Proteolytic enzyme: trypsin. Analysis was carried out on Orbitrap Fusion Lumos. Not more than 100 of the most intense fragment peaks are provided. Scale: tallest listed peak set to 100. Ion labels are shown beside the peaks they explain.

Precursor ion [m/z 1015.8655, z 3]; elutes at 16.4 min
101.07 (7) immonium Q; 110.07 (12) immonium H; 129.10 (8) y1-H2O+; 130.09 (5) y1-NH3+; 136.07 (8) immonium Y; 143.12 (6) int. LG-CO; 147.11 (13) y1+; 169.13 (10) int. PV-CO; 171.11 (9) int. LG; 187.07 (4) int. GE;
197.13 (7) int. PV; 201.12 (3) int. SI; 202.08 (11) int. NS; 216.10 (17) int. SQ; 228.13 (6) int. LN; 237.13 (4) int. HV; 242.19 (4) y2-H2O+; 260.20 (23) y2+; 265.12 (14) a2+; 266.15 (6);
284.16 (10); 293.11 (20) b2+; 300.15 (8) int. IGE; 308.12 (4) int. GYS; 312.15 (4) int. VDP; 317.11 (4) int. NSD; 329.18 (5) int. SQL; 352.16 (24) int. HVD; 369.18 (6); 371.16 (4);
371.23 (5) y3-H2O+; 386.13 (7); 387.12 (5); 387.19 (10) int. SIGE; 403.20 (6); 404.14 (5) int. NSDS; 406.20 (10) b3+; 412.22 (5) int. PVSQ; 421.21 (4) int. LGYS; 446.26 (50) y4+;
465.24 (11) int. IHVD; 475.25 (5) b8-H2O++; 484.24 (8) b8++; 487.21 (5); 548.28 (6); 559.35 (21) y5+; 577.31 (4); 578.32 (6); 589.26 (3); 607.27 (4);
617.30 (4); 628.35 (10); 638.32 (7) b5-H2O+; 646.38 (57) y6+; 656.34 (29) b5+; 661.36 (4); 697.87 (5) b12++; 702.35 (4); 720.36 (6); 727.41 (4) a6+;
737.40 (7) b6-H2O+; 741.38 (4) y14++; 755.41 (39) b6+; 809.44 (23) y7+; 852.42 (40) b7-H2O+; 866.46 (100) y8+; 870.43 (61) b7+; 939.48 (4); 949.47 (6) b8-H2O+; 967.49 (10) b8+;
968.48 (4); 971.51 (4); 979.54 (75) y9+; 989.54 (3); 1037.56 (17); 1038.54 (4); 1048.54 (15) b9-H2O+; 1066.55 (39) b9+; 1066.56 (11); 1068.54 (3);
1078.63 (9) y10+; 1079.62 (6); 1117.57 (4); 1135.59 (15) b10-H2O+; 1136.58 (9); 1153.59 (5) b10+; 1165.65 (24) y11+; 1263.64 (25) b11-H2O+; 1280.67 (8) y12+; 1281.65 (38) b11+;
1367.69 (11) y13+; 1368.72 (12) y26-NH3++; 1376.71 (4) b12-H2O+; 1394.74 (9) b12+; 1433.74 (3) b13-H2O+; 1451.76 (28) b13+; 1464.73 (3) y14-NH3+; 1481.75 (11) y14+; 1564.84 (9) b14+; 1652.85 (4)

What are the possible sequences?
EYIIHVDPVSQLGLNSDSVLGYSIGEIK (prob. 99%)